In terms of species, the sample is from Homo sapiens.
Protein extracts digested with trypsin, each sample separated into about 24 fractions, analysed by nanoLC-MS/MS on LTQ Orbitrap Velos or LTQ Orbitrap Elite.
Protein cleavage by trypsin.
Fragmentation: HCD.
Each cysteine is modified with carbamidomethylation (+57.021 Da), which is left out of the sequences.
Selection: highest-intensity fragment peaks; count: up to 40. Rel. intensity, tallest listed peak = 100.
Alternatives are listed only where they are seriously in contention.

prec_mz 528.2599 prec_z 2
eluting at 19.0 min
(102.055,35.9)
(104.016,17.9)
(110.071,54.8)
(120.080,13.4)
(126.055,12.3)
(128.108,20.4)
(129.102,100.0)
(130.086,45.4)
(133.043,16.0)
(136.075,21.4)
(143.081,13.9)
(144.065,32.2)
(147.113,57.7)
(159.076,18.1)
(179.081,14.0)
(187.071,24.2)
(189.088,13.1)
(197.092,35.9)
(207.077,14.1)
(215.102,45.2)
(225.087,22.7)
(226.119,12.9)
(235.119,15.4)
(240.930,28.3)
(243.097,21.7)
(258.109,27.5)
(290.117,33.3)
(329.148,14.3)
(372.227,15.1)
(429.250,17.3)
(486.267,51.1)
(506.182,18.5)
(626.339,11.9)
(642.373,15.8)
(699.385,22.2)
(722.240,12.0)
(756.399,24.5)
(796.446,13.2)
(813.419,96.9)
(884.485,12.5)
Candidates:
1) [Acetyl]-EAGGGGVGGPGAK (prob. 0.99)
Formula: C43H70N14O17 | Explained intensity: 55% | Bonds covered: 7 of 12 | Protein: SERPINE1 mRNA-binding protein 1 (SERBP1, Q8NC51) | Location: 40-52 | Observed mass: 1054.505 Da | Order not fixed by the main ion series: E1-A2, G5-V7, P10-A12
Identified fragments:
(102.055,35.9) "immonium E"
(104.016,17.9) "?"
(110.071,54.8) "?"
(120.080,13.4) "?"
(126.055,12.3) "?"
(128.108,20.4) "?"
(129.102,100.0) "y1-18"
(130.086,45.4) "y1-17"
(133.043,16.0) "?"
(136.075,21.4) "?"
(143.081,13.9) "?"
(144.065,32.2) "a1"
(147.113,57.7) "y1"
(159.076,18.1) "?"
(179.081,14.0) "?"
(187.071,24.2) "?"
(189.088,13.1) "?"
(197.092,35.9) "?"
(207.077,14.1) "?"
(215.102,45.2) "a2"
(225.087,22.7) "b2-18"
(226.119,12.9) "internal-PGA"
(235.119,15.4) "?"
(240.930,28.3) "?"
(243.097,21.7) "b2"
(258.109,27.5) "?"
(290.117,33.3) "?"
(329.148,14.3) "?"
(372.227,15.1) "y4"
(429.250,17.3) "y5"
(486.267,51.1) "y6"
(506.182,18.5) "?"
(626.339,11.9) "?"
(642.373,15.8) "?"
(699.385,22.2) "y9"
(722.240,12.0) "?"
(756.399,24.5) "y10"
(796.446,13.2) "?"
(813.419,96.9) "y11"
(884.485,12.5) "?"